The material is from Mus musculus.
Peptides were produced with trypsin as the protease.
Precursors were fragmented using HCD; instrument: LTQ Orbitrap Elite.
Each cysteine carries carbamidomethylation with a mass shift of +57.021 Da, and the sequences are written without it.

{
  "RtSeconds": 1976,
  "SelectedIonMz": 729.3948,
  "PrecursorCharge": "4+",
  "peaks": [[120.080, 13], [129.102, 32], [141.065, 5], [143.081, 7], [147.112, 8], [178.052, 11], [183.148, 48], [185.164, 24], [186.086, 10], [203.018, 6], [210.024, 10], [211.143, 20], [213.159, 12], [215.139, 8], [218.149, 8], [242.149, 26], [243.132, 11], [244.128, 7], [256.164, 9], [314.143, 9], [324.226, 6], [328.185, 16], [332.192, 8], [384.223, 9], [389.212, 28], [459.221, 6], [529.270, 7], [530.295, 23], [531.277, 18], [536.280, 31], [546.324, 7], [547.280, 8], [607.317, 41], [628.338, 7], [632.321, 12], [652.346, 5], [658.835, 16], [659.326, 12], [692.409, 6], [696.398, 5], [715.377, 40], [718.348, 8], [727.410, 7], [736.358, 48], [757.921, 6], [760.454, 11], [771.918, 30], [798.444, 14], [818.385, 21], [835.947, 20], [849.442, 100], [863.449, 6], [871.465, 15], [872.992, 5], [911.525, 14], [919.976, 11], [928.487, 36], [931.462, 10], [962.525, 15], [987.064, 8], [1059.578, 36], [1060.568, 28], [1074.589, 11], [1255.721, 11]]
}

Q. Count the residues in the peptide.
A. 27 residues in total.

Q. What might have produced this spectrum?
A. KDSSITGELEKQLLQANPILEAFGNAK
ID confidence: 99%
Not ruled out: -

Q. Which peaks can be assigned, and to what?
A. 120.08 imm(F), 129.10 y1-H2O, 147.11 y1, 183.15 int. PI-CO, 186.09 int. AN, 211.14 int. PI, 215.14 int. IT, 218.15 y2, 242.15 int. QL, 243.13 int. EL, 244.13 b2, 314.14 int. QAN, 324.23 int. PIL, 332.19 y3, 389.21 y4, 530.30 y10++, 531.28 b5, 536.28 y5, 607.32 y6, 632.32 b6, 658.84 b12++, 715.38 b13++, 718.35 y7-H2O, 736.36 y7, 771.92 b14++, 818.39 b8, 835.95 b15++, 849.44 y8, 871.47 b16++, 919.98 b17-NH3++, 928.49 b17++, 931.46 b9, 962.53 y9, 1059.58 y10

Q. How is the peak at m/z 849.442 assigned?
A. The m/z 849.442 peak is y8, meaning the last 8 residues (LEAFGNAK), charge 1+.